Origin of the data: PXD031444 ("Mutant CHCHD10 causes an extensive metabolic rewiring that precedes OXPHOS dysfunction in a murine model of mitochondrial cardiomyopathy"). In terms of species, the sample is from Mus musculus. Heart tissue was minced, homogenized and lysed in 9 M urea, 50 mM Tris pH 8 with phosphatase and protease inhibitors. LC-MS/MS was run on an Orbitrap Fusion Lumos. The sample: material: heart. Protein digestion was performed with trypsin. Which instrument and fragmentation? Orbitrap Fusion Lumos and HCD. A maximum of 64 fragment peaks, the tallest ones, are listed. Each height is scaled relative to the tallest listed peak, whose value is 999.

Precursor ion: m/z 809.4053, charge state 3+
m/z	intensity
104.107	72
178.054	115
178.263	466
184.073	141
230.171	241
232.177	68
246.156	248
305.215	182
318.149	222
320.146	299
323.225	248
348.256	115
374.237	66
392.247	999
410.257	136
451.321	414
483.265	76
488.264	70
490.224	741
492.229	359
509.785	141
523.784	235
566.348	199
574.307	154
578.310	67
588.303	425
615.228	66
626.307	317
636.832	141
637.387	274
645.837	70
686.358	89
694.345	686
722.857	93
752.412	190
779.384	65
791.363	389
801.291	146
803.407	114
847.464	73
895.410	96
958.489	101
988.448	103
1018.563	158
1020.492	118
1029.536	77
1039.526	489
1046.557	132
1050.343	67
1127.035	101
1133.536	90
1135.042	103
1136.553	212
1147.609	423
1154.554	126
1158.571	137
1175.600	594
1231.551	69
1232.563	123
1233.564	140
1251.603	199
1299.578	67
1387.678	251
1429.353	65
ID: [TMTpro]-QREEQAEPDGTEDADK[TMTpro] - 98%
Mods: a TMTpro tag on the N-terminus and a TMTpro tag on K16
Monoisotopic mass: 2425.1854 Da
Matched intensity: 50%
Protein match: Myosin-6 (Myh6, Q02566)
Protein positions: 369-384
Residues whose order the peaks leave open: Q1-E4, T11-E12
Peak assignments:
b9++	694.345
b7+	1175.600
y7+	1039.526
b7++	588.303
a7+	1147.609
y1+	451.321
y9++	626.307
y3+	637.387
b9+	1387.678
b6++	523.784
y8-H2O+	1136.553
y9+	1251.603
y2+	566.348
y4+	752.412
whole tag	305.215
a6+	1018.563
b8++	636.832
b7-NH3+	1158.571
b6+	1046.557
y8+	1154.554
prec-H2O+++	803.407
b15++	988.448
b5-NH3+	958.489
b13++	895.410
b10++	722.857
b6-NH3+	1029.536
b4+	847.464
b5++	488.264
internal PDGTED	615.228